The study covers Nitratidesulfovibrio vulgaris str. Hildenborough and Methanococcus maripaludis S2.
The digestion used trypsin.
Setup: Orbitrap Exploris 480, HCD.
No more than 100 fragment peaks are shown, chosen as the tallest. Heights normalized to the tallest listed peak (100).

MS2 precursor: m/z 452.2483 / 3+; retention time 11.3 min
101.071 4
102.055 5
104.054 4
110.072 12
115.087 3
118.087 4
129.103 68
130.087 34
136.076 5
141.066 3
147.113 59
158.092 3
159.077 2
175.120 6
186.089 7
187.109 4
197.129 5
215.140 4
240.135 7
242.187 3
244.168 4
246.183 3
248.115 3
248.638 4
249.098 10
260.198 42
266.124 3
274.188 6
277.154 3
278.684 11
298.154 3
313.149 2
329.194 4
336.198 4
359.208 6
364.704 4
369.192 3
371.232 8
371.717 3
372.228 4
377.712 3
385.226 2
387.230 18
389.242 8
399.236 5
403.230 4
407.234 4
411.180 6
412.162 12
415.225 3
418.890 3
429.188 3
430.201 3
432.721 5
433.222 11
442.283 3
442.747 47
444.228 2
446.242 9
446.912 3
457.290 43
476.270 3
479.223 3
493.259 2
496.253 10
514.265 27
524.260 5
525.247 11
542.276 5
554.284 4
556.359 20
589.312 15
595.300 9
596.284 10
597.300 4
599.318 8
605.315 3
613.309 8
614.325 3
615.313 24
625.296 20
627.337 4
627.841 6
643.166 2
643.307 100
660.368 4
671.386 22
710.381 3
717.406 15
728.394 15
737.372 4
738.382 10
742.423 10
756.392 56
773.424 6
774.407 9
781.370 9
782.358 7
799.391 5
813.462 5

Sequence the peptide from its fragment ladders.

In neutral form, the 3+ precursor at m/z 452.2483 has a mass of 1353.723 Da.

y ladder, starting at 19.018 for water plus a proton, read from the C-terminus:
y1 147.113: +128.095 = K
y2 244.168: +97.055 = P
y4 457.290: +213.122 = a gap that fits G + R, or N + V (order open)
y5 556.359: +99.069 = V
y6 671.386: +115.027 = D
y7 742.423: +71.037 = A
y8 813.462: +71.039 = A
Spacing between the final y ion and MH+: 541.27 = an unread stretch

b series, read from the N-terminus, starting from a proton (1.007):
b2 266.124: +265.117 = a gap that fits H + Q (order open)
b3 429.188: +163.064 = Y
b4 542.276: +113.088 = L/I
b5 613.309: +71.033 = A

The steps fix {265.117}YLAADV{213.122}PK, where a mass stands for residues that they leave open. Leu and Ile weigh the same, so both are written L.

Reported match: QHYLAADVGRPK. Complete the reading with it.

- QH: calculated 265.117, observed 265.117
- GR: calculated 213.123, observed 213.122
The whole peptide comes to 1353.715 Da, against 1353.723 measured.

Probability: 99%
Peak assignments: 129.103 y1-H2O | 147.113 y1 | 457.290 y4 | 130.087 y1-NH3 | 671.386 y6 | 556.359 y5 | 412.162 b3-NH3 | 110.072 immonium H | 525.247 b4-NH3 | 278.684 y5++ | 249.098 b2-NH3 | 596.284 b5-NH3 | 742.423 y7 | 595.300 b5-H2O | 781.370 b7-H2O | 446.242 prec-H2O+++ | 613.309 b5 | 782.358 b7-NH3 | 411.180 b3-H2O | 136.076 immonium Y | 542.276 b4 | 813.462 y8 | 524.260 b4-H2O | 336.198 y6++ | 101.071 a1 | 244.168 y2 | 407.234 y8++ | 371.717 y7++ | 266.124 b2 | 248.115 b2-H2O | 429.188 b3 | 298.154 b5-H2O++